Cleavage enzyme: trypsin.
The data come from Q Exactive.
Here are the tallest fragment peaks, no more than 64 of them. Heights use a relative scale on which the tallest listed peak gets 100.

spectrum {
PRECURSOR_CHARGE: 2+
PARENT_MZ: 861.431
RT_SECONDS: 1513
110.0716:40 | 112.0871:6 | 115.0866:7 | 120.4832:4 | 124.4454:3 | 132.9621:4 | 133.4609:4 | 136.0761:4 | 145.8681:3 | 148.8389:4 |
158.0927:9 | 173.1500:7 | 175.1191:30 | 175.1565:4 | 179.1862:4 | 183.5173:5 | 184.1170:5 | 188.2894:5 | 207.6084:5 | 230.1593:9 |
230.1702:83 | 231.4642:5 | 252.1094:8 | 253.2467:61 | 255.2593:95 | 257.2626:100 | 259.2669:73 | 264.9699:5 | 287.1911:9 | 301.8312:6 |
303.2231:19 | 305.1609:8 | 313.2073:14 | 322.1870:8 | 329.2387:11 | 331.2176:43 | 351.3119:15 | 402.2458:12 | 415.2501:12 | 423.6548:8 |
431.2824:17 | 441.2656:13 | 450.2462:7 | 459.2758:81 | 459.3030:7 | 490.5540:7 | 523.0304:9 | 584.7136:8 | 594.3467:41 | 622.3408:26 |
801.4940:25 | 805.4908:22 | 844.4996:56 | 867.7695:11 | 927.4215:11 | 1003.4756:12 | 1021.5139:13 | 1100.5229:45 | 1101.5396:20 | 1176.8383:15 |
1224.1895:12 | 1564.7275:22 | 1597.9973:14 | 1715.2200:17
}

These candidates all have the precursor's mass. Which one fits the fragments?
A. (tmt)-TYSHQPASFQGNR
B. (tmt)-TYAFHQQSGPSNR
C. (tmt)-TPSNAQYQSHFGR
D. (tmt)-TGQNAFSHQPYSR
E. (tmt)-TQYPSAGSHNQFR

Chosen: E ((tmt)-TQYPSAGSHNQFR). b and y ions matched: 3 for A, 2 for B, 2 for C, 2 for D and 9 for E.

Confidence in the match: 0.99
Fragment assignments: 110.07 -> immonium H | 112.09 -> immonium R-NH3 | 136.08 -> immonium Y | 158.09 -> y1-NH3 | 175.12 -> y1 | 230.17 -> tag ion | 303.22 -> a1 | 305.16 -> y2-NH3 | 322.19 -> y2 | 331.22 -> b1 | 431.28 -> a2 | 441.27 -> b2-H2O | 450.25 -> y3 | 459.28 -> b2 | 594.35 -> a3 | 622.34 -> b3 | 1003.48 -> y9 | 1021.51 -> b8 | 1100.52 -> y10